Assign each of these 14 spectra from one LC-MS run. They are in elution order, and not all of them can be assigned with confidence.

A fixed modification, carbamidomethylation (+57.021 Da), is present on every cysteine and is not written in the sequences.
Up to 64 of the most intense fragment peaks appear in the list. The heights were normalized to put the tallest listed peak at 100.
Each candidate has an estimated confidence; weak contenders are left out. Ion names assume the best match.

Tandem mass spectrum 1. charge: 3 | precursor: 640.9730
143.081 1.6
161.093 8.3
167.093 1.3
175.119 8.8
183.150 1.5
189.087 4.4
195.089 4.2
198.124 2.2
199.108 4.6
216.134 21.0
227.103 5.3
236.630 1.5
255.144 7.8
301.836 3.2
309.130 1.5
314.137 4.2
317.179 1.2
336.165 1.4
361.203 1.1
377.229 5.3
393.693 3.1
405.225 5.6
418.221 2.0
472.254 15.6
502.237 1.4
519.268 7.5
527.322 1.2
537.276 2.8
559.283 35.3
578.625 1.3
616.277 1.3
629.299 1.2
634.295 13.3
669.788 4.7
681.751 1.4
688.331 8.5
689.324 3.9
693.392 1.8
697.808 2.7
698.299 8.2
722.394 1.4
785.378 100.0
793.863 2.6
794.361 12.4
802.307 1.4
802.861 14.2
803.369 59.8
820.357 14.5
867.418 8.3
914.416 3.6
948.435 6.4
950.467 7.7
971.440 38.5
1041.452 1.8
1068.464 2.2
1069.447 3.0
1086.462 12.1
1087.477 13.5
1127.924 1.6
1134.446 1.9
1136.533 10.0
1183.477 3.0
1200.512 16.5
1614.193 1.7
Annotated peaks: 161.09 (a2) | 167.09 (int. GH-CO) | 175.12 (y1) | 189.09 (b2) | 195.09 (int. GH) | 198.12 (int. SK-H2O) | 199.11 (b4-NH3++) | 216.13 (int. SK) | 227.10 (int. EP) | 236.63 (y4++) | 309.13 (int. GHN) | 314.14 (int. PES) | 317.18 (b3) | 361.20 (b7++) | 405.23 (int. PIGH) | 418.22 (b8++) | 472.25 (y4) | 519.27 (int. PIGHN) | 527.32 (b5) | 559.28 (y5) | 634.30 (int. PIGHNN[Deamidated]) | 688.33 (y6) | 697.81 (y13++) | 785.38 (y7) | 793.86 (y15-H2O++) | 794.36 (y15-NH3++) | 802.86 (y15++) | 914.42 (y8) | 950.47 (b9) | 971.44 (y9) | 1068.46 (y10-H2O) | 1069.45 (y10-NH3) | 1086.46 (y10) | 1136.53 (b11) | 1183.48 (y11-NH3) | 1200.51 (y11)
Putative peptide: TSKPIGHNN[Deamidated]GEPESPAER
ID confidence: almost certain, 99%
Lower-ranked matches: none
Precursor error: -0.1 ppm; Matched intensity: 70%

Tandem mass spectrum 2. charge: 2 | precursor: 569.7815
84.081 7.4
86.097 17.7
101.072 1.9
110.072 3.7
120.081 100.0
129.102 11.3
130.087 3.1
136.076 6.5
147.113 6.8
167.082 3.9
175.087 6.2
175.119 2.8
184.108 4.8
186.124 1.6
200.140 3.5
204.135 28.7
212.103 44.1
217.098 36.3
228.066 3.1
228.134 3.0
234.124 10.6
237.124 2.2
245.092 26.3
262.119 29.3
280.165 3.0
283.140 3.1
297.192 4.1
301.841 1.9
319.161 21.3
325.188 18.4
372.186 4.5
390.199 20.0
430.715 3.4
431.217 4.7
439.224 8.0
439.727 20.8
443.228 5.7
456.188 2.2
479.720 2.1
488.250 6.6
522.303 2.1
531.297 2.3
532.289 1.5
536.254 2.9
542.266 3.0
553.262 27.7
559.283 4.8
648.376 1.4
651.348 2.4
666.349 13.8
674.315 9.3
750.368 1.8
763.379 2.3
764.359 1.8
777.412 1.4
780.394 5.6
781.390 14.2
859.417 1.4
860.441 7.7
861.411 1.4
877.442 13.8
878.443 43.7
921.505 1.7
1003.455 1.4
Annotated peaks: 84.08 (imm K-NH3) | 86.10 (imm L/I) | 120.08 (imm F) | 129.10 (y1-H2O) | 130.09 (y1-NH3) | 136.08 (imm Y) | 147.11 (y1) | 184.11 (int. NP-CO) | 186.12 (y2-H2O) | 200.14 (int. NI-CO) | 204.14 (y2) | 212.10 (int. NP) | 228.13 (int. NI) | 234.12 (a2) | 245.09 (b2-NH3) | 262.12 (b2) | 319.16 (y3) | 325.19 (int. PNI) | 372.19 (y4-H2O) | 390.20 (y4) | 430.72 (y8-NH3++) | 439.22 (y8++) | 456.19 (b4-NH3) | 488.25 (int. PNIY) | 553.26 (y5) | 666.35 (y6) | 674.32 (int. PNIYAN[Deamidated]) | 780.39 (y7) | 877.44 (y8)
Putative peptide: FNPNIYAN[Deamidated]GK
ID confidence: almost certain, 99%
Lower-ranked matches: none
Precursor error: +2.6 ppm; Matched intensity: 69%

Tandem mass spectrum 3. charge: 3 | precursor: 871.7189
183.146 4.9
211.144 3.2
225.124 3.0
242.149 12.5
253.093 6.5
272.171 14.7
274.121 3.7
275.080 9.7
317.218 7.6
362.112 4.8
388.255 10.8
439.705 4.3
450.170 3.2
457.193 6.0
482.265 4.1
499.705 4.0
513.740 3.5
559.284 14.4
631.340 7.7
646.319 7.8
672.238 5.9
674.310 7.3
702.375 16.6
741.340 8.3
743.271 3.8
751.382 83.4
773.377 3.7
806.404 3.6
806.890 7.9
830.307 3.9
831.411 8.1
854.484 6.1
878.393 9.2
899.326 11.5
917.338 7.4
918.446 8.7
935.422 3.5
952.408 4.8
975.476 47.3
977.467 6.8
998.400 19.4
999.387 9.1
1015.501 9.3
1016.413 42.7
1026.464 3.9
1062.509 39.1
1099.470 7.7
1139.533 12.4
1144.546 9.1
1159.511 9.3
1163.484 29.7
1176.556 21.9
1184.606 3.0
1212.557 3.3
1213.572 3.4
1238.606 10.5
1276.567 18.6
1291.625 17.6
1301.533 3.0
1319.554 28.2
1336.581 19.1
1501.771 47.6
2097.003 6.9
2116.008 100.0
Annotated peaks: 242.15 (int. AGI) | 253.09 (int. HD) | 274.12 (int. IC) | 275.08 (int. CN) | 317.22 (y3) | 362.11 (int. CNS) | 388.26 (y4) | 450.17 (b10-H2O++) | 499.71 (b11-H2O++) | 631.34 (y6) | 672.24 (b7) | 702.38 (y7) | 743.27 (b8) | 830.31 (b9) | 831.41 (y8) | 899.33 (b10-H2O) | 917.34 (b10) | 918.45 (y9) | 935.42 (y18++) | 952.41 (b11-CH4SO) | 975.48 (y10) | 998.40 (b11-H2O) | 1016.41 (b11) | 1062.51 (y11) | 1159.51 (y12-NH3) | 1163.48 (b12) | 1176.56 (y12) | 1212.56 (b13-CH4SO) | 1276.57 (b13) | 1319.55 (y13-NH3) | 1336.58 (y13)
Putative peptide: ASGGM[Oxidation]HDASSVFICNSGSEANEAGIK with an M+1 precursor
ID confidence: highly likely, 95%
Lower-ranked matches: none
Matched intensity: 49%

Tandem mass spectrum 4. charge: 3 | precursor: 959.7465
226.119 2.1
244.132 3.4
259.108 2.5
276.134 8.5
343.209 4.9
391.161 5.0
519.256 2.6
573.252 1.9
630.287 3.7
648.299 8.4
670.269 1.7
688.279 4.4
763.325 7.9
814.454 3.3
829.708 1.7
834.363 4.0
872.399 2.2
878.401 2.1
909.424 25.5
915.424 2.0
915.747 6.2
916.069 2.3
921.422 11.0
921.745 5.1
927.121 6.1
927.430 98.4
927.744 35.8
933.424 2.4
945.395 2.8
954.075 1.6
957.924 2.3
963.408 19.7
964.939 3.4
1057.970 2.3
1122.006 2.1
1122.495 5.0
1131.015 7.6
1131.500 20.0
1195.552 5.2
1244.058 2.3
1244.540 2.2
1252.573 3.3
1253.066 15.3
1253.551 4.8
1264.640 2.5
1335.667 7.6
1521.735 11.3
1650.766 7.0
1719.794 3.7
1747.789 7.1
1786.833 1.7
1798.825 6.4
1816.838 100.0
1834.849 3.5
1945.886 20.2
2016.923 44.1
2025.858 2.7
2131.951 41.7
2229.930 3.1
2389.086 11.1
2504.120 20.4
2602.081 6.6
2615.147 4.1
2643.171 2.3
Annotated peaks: 259.11 (b2-NH3) | 276.13 (b2) | 343.21 (y3) | 391.16 (b3) | 519.26 (b4) | 630.29 (b5-H2O) | 648.30 (b5) | 763.33 (b6) | 814.45 (y7) | 834.36 (b7) | 945.40 (b8-H2O) | 954.08 (prec-NH3+++) | 957.92 (y17++) | 963.41 (b8) | 1252.57 (y23-H3PO4++) | 1264.64 (y11) | 1335.67 (y12) | 1521.74 (y14) | 1650.77 (y15) | 1719.79 (y16-H3PO4) | 1816.84 (y17-H3PO4) | 1945.89 (y18-H3PO4) | 2016.92 (y19-H3PO4) | 2025.86 (y18-H2O) | 2131.95 (y20-H3PO4) | 2229.93 (y20) | 2389.09 (y22-H3PO4) | 2504.12 (y23-H3PO4) | 2602.08 (y23)
Putative peptide: FQDKEDAEPS[Phospho]EGEASSFEEVSRPAR
ID confidence: almost certain, 98%
Lower-ranked matches: none
Precursor error: +1.3 ppm; Matched intensity: 54%

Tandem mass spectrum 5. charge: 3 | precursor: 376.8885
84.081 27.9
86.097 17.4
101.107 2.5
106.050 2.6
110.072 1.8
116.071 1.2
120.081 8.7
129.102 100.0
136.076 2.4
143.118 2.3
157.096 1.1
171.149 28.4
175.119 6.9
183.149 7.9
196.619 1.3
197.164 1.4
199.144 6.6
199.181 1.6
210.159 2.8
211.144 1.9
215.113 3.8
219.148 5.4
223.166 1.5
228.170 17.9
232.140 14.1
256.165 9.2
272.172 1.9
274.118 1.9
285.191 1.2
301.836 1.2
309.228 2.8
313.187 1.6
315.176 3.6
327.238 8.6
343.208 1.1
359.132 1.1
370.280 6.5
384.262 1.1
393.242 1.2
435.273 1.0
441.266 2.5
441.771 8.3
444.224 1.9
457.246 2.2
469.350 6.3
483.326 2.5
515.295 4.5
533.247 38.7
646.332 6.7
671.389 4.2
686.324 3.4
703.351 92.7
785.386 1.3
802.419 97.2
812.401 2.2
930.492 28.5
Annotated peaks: 84.08 (imm K-NH3) | 86.10 (imm L/I) | 101.11 (imm K) | 120.08 (imm F) | 129.10 (int. VG-CO) | 157.10 (int. VG) | 171.15 (a2) | 175.12 (y1) | 199.14 (b2) | 215.11 (y2-NH3) | 228.17 (int. VK) | 232.14 (y2) | 285.19 (int. KVG) | 309.23 (b3-H2O) | 327.24 (b3) | 359.13 (int. N[Ammonia-loss]GFG) | 384.26 (int. VKVG) | 457.25 (y9-NH3++) | 483.33 (b5) | 515.30 (y10++) | 533.25 (y5) | 646.33 (y6) | 686.32 (y7-NH3) | 703.35 (y7) | 785.39 (y8-NH3) | 802.42 (y8)
Putative peptide: VVKVGIN[Ammonia-loss]GFGR
ID confidence: more likely than not, 70%
Lower-ranked matches: none

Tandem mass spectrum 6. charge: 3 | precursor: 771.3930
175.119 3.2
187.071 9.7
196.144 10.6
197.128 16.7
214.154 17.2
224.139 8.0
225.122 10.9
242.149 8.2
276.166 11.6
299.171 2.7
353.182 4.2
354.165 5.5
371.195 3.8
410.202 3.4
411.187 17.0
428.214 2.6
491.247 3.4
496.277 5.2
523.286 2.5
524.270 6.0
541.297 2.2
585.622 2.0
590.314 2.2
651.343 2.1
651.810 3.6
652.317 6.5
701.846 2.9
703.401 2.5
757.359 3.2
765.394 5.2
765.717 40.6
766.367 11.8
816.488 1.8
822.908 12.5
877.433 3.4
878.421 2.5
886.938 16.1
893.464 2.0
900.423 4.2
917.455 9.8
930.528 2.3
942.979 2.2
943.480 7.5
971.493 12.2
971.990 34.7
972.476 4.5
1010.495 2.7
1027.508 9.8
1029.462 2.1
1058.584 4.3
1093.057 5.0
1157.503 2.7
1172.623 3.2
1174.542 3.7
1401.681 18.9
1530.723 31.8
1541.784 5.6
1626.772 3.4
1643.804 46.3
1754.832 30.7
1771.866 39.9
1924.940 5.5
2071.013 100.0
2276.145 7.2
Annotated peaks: 175.12 (y1) | 187.07 (int. EG) | 214.15 (a2) | 224.14 (b2-H2O) | 225.12 (b2-NH3) | 242.15 (b2) | 276.17 (y2) | 299.17 (int. GLQ) | 353.18 (b3-H2O) | 354.17 (b3-NH3) | 371.20 (b3) | 410.20 (b4-H2O) | 411.19 (b4-NH3) | 428.21 (b4) | 523.29 (b5-H2O) | 524.27 (b5-NH3) | 541.30 (b5) | 651.34 (b6-H2O) | 651.81 (y11++) | 757.36 (y13-NH3++) | 765.39 (prec-H2O+++) | 765.72 (prec-NH3+++) | 877.43 (y15-H2O++) | 893.46 (b8-H2O) | 900.42 (y8-NH3) | 917.46 (y8) | 942.98 (y16++) | 971.49 (y17++) | 1010.50 (b18-NH3++) | 1029.46 (y9-NH3) | 1401.68 (y12) | 1530.72 (y13) | 1626.77 (y14-NH3) | 1643.80 (y14) | 1754.83 (y15-NH3) | 1771.87 (y15) | 1924.94 (y17-NH3) | 2071.01 (y18)
Putative peptide: QLEGLQIEVQQEGQGNRETR
ID confidence: almost certain, 99%
Lower-ranked matches: none
Precursor error: +2.4 ppm; Matched intensity: 72%; Termini: one end was not made by the enzyme

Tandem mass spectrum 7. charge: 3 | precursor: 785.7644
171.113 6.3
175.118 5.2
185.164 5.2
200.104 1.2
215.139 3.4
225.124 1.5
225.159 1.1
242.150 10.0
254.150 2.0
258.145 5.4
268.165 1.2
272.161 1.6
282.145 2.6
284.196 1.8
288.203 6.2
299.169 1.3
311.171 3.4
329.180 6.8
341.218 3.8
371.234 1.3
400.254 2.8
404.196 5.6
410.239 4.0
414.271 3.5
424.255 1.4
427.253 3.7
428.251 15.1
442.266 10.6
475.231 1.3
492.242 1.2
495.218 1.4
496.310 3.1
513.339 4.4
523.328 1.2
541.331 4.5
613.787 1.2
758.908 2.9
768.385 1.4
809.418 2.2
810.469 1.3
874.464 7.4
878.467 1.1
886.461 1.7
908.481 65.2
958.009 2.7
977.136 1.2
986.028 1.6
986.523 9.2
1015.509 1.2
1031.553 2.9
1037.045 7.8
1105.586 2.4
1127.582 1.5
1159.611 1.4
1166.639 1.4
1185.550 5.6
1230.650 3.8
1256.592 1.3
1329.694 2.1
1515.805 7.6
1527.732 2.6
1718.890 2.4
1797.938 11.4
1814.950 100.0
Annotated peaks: 171.11 (b2) | 175.12 (y1) | 215.14 (int. IT) | 254.15 (int. GVP) | 258.15 (int. TGV) | 268.17 (int. AVP) | 272.16 (int. ITG) | 284.20 (b3) | 288.20 (y2) | 414.27 (a5) | 424.26 (b5-H2O) | 442.27 (b5) | 513.34 (a6) | 523.33 (b6-H2O) | 541.33 (b6) | 986.03 (y19++) | 1515.81 (y14) | 1797.94 (y17-NH3) | 1814.95 (y17)
Putative peptide: VAITGVPTTPSSN[Ammonia-loss]GAVPLRHELR
ID confidence: less likely, 30%
Lower-ranked matches: none

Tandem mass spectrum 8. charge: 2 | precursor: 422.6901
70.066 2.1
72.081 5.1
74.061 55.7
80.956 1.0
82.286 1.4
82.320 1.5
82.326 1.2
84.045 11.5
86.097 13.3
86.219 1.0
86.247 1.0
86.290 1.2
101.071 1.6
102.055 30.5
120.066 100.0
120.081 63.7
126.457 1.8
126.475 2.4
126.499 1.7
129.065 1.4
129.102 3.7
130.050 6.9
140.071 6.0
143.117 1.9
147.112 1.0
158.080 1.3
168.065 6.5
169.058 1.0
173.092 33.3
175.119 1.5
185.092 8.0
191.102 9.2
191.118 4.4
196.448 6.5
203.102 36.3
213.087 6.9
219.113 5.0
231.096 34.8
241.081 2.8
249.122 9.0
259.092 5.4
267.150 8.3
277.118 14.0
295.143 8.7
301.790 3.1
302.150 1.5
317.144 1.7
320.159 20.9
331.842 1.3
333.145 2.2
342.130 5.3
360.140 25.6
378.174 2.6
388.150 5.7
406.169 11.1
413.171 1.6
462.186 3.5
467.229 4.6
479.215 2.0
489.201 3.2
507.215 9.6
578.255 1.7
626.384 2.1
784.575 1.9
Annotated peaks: 74.06 (a1) | 84.05 (imm E-H2O) | 102.06 (y1-H2O) | 120.07 (y1) | 120.08 (imm F) | 173.09 (y2-H2O) | 191.10 (y2) | 191.12 (int. FA-CO) | 203.10 (a2) | 213.09 (b2-H2O) | 219.11 (int. FA) | 231.10 (b2) | 241.08 (int. EE-H2O) | 249.12 (int. EF-CO) | 259.09 (int. EE) | 267.15 (int. FF-CO) | 277.12 (int. EF) | 295.14 (int. FF) | 320.16 (y3-H2O) | 342.13 (b3-H2O) | 360.14 (b3) | 467.23 (y4-H2O) | 479.22 (a4) | 489.20 (b4-H2O) | 507.22 (b4)
Putative peptide: TEEFFAT
ID confidence: highly likely, 95%
Lower-ranked matches: none
Precursor error: +0.7 ppm; Matched intensity: 81%; Termini: one end was not made by the enzyme

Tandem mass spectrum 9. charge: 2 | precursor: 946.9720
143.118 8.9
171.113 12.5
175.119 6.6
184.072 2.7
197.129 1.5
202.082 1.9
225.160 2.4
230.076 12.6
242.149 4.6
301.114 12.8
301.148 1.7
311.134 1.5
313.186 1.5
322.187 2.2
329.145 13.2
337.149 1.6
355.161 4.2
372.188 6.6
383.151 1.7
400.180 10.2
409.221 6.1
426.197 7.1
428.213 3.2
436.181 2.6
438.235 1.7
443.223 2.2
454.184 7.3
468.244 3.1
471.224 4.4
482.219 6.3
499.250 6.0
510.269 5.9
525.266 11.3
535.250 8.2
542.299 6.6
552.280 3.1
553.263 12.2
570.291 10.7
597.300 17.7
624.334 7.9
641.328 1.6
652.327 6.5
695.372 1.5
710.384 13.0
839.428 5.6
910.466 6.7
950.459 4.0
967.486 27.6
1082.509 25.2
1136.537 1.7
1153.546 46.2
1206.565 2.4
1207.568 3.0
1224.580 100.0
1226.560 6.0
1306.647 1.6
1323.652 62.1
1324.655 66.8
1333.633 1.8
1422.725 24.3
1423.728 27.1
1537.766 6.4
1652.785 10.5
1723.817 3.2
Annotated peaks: 143.12 (a2) | 171.11 (b2) | 175.12 (y1) | 202.08 (int. NN[Deamidated]-CO) | 230.08 (int. NN[Deamidated]) | 242.15 (b3) | 301.11 (int. ANN[Deamidated]) | 322.19 (y2) | 329.15 (int. NN[Deamidated]V) | 409.22 (y3) | 428.21 (int. NN[Deamidated]VV) | 443.22 (a5) | 471.22 (b5) | 510.27 (y4) | 552.28 (b6-H2O) | 553.26 (b6-NH3) | 570.29 (b6) | 597.30 (y5) | 652.33 (b7-NH3) | 710.38 (y6) | 839.43 (y7) | 950.46 (y8-NH3) | 967.49 (y8) | 1082.51 (y9) | 1136.54 (y10-NH3) | 1153.55 (y10) | 1206.57 (y11-H2O) | 1207.57 (y11-NH3) | 1224.58 (y11) | 1306.65 (y12-NH3) | 1323.65 (y12) | 1324.66 (y12 13C) | 1422.73 (y13) | 1423.73 (y13 13C) | 1537.77 (y14)
Putative peptide: GLANN[Deamidated]VVAADQELSTSFR
ID confidence: more likely than not, 65%
Lower-ranked matches: GLAN[Deamidated]NVVAADQELSTSFR (less likely, 30%)
Positional isomers that this scan does not fully resolve.

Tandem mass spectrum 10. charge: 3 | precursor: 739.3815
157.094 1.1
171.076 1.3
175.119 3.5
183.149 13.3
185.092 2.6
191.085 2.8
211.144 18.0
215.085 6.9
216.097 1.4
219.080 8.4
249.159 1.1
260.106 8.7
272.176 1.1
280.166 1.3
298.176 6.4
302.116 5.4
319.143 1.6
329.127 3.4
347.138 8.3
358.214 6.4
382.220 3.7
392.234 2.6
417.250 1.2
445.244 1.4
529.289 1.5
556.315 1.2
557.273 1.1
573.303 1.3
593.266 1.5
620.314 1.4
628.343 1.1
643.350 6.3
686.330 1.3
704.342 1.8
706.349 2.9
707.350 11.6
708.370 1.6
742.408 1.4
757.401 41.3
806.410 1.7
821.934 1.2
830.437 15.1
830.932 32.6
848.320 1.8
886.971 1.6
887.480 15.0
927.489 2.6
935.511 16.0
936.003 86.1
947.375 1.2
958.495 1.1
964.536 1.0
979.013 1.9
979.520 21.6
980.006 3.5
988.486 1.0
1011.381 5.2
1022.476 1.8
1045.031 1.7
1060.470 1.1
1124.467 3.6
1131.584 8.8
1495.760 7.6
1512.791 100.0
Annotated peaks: 175.12 (y1) | 260.11 (b3) | 280.17 (int. SPL-H2O) | 298.18 (int. SPL) | 319.14 (a4) | 329.13 (b4-H2O) | 347.14 (b4) | 358.21 (int. PLF) | 382.22 (int. PAGR) | 445.24 (int. SPLF) | 557.27 (b6) | 593.27 (y5) | 686.33 (b7-H2O) | 704.34 (b7) | 706.35 (y6) | 708.37 (y13++) | 830.44 (y15++) | 886.97 (y16++) | 935.51 (y17++) | 979.01 (y18++) | 1131.58 (y10) | 1495.76 (y14-NH3) | 1512.79 (y14)
Putative peptide: GAMSPLFPAGRPSQILTD[Dehydrated]GYR
ID confidence: more likely than not, 75%
Lower-ranked matches: GAMSPLFPAGRPSQILT[Dehydrated]DGYR (less likely, 15%)
Positional isomers that this scan does not fully resolve.

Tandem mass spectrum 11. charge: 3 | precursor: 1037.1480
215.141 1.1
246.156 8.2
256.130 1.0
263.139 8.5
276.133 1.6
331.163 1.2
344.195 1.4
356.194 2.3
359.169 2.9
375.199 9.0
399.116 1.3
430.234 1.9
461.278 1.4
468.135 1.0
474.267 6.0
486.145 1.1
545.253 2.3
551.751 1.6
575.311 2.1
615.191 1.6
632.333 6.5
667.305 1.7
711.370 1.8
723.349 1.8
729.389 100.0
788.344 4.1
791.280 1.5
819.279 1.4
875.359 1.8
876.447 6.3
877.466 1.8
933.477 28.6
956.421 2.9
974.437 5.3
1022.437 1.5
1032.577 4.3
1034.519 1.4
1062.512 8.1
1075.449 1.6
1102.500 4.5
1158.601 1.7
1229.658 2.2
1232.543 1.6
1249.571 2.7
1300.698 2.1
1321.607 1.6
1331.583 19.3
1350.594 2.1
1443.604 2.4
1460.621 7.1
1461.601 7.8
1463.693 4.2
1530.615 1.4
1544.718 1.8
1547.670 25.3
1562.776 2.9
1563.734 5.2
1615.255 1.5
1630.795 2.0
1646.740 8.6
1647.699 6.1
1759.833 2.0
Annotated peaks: 246.16 (y2) | 256.13 (int. PGT) | 276.13 (int. QF) | 331.16 (b3) | 356.19 (y7-H2O++) | 359.17 (int. GFPG) | 375.20 (y3) | 399.12 (int. ED[Dehydrated]GD) | 430.23 (b4) | 461.28 (int. FTLV) | 474.27 (y4) | 545.25 (b5) | 551.75 (b11++) | 575.31 (y5) | 632.33 (y6) | 667.31 (b13-NH3++) | 711.37 (y7-H2O) | 723.35 (b14-H2O++) | 729.39 (y7) | 788.34 (b8) | 875.36 (b9) | 876.45 (y8) | 933.48 (y9) | 956.42 (b10-H2O) | 974.44 (b10) | 1062.51 (y10) | 1102.50 (b11) | 1232.54 (b12-NH3) | 1249.57 (b12) | 1331.58 (y13) | 1350.59 (b13) | 1443.60 (y14-NH3) | 1460.62 (y14) | 1463.69 (b14) | 1530.62 (y15-NH3) | 1547.67 (y15) | 1562.78 (b15) | 1646.74 (y16) | 1759.83 (y17)
Putative peptide: SDKVDGGESVQFTLVSED[Dehydrated]GDEGFPGTVEAR
ID confidence: about even, 45%
Lower-ranked matches: SDKVDGGESVQFTLVSEDGD[Dehydrated]EGFPGTVEAR (about even, 40%)
Positional isomers that this scan does not fully resolve.

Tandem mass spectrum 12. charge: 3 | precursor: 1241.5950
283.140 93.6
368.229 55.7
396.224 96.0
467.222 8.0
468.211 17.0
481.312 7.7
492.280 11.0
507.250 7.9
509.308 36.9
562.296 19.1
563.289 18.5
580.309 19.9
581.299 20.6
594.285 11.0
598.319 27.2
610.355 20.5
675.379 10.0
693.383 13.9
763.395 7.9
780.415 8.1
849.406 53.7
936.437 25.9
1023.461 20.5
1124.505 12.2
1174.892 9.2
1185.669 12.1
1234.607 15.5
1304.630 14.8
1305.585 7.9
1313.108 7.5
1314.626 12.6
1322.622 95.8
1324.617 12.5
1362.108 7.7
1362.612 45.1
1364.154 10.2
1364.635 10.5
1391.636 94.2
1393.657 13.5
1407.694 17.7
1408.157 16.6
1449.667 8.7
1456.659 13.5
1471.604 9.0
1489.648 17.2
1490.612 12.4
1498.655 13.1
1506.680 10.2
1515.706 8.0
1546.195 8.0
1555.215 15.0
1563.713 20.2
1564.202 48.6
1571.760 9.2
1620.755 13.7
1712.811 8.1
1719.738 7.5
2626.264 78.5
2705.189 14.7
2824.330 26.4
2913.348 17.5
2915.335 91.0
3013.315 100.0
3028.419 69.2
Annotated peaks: 283.14 (int. PAN) | 396.22 (int. PANI) | 467.22 (b5-H2O) | 468.21 (b5-NH3) | 507.25 (y5) | 509.31 (int. PANII) | 580.31 (b6-H2O) | 581.30 (b6-NH3) | 594.29 (y6) | 598.32 (b6) | 610.36 (int. PANIIT) | 693.38 (b7-H2O) | 849.41 (y9) | 936.44 (y10) | 1023.46 (y11) | 1124.51 (y12) | 1304.63 (y14-H2O) | 1305.59 (y14-NH3) | 1322.62 (y14) | 1362.11 (y26++) | 1391.64 (y15-H3PO4) | 1471.60 (y15-H2O) | 1506.68 (y29++) | 1620.76 (y17-H3PO4) | 2705.19 (y26-H2O) | 2824.33 (y27)
Putative peptide: TTPANIITSTPYSDLTNTLTKS[Phospho]PTTSSPSASSSSAR
ID confidence: highly likely, 85%
Lower-ranked matches: none
Precursor error: +1.6 ppm; Matched intensity: 47%

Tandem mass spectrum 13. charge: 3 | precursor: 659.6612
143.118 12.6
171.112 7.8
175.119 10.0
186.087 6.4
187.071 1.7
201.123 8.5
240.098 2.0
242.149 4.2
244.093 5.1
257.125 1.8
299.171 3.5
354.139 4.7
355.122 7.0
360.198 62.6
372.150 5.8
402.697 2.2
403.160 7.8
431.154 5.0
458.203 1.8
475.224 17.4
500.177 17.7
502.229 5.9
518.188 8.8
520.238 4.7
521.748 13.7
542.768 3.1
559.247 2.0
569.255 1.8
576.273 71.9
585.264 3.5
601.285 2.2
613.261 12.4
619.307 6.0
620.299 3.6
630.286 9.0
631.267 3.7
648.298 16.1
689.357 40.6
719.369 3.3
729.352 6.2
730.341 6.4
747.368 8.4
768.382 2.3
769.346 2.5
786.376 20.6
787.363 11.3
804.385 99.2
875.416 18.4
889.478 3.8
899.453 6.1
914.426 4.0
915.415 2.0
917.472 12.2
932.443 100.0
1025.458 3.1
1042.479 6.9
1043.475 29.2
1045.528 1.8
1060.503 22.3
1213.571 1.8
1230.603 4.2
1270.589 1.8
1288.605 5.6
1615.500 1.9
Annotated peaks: 143.12 (int. GI-CO) | 171.11 (int. GI) | 175.12 (y1) | 186.09 (int. QG) | 187.07 (int. AD) | 201.12 (int. SL) | 242.15 (int. IQ) | 244.09 (b2) | 257.13 (int. QGA) | 299.17 (int. GIQ) | 360.20 (y3) | 372.15 (int. QGAD) | 402.70 (y7++) | 431.15 (b4-NH3) | 458.20 (y4-NH3) | 475.22 (y4) | 518.19 (b5-NH3) | 521.75 (y10-H2O++) | 559.25 (y5-NH3) | 576.27 (y5) | 620.30 (a6) | 630.29 (b6-H2O) | 631.27 (b6-NH3) | 648.30 (b6) | 689.36 (y6) | 719.37 (a7) | 729.35 (b7-H2O) | 730.34 (b7-NH3) | 747.37 (b7) | 786.38 (b8-H2O) | 787.36 (b8-NH3) | 804.39 (b8) | 875.42 (y8) | 889.48 (a9) | 899.45 (b9-H2O) | 914.43 (y9-H2O) | 915.42 (y9-NH3) | 917.47 (b9) | 932.44 (y9) | 1042.48 (y10-H2O) | 1043.48 (y10-NH3) | 1045.53 (b10) | 1060.50 (y10) | 1213.57 (y12-NH3) | 1230.60 (y12) | 1270.59 (b13-H2O) | 1288.61 (b13)
Putative peptide: QN[Deamidated]GFSLVGIQGADITDGQR
ID confidence: almost certain, 99%
Lower-ranked matches: none
Precursor error: +0.9 ppm; Matched intensity: 89%

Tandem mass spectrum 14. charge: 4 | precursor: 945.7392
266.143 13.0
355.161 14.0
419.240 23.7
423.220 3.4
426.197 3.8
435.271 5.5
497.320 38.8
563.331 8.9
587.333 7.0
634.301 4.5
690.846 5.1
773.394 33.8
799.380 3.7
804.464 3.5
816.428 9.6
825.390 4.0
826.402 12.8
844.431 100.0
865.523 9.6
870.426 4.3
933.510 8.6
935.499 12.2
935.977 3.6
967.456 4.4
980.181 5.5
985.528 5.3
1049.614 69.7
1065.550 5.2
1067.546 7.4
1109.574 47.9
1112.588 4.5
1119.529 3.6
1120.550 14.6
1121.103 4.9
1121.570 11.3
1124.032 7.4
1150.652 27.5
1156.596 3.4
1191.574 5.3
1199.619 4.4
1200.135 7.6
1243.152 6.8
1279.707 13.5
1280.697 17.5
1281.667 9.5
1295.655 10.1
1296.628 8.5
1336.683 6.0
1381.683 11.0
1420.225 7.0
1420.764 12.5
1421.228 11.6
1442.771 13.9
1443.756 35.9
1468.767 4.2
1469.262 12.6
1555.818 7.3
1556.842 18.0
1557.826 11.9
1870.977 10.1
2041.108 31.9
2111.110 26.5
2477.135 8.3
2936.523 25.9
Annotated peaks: 355.16 (int. PAAD) | 419.24 (b4) | 426.20 (int. PAADA) | 497.32 (y4) | 587.33 (b6) | 773.39 (b8) | 826.40 (b17-NH3++) | 844.43 (b9) | 865.52 (y8) | 870.43 (b18++) | 985.53 (y18++) | 1049.61 (y10) | 1109.57 (b12) | 1150.65 (y11) | 1199.62 (y23++) | 1243.15 (y24++) | 1279.71 (y12) | 1295.66 (b13) | 1420.23 (y27++) | 1442.77 (y13) | 1468.77 (y28++) | 1469.26 (y28++ 13C) | 1555.82 (y14) | 1870.98 (y17) | 2041.11 (y19) | 2936.52 (y28)
Putative peptide: HAPLPAADAPPAWSSAQAAVSN[Deamidated]ILYETPSPSLAPPKR
ID confidence: more likely than not, 75%
Lower-ranked matches: none

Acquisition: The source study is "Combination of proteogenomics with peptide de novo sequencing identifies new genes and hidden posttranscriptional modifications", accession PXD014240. Species sampled: Sordaria macrospora. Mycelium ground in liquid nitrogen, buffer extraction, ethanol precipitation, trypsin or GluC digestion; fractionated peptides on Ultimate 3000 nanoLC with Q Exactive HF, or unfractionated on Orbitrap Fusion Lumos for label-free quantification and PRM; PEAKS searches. Recorded for this sample: strain: R19027 (wild type); genotype: wild type; genome: PRJNA391581; material: mycelium; time: 7 days; medium: BMM liquid medium; method: trypsin digestion, pH 8. Digestion was done with trypsin.